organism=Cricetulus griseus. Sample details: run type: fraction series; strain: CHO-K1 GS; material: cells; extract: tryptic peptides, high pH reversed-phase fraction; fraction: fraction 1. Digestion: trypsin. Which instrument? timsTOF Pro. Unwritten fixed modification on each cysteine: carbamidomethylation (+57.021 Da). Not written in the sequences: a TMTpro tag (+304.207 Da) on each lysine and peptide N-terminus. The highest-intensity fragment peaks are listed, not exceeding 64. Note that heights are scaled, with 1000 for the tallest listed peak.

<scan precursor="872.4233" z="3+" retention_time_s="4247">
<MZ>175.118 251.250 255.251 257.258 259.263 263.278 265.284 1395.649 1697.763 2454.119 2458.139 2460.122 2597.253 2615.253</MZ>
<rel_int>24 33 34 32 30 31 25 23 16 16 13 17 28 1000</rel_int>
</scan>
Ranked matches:
1) TRPSCTEGSDVSDQSILSSER (prob. 0.60)
Observed mass: 2614.248 Da
Explained peaks: 175.118 [y1]; 1395.649 [b10]; 2615.253 [parent]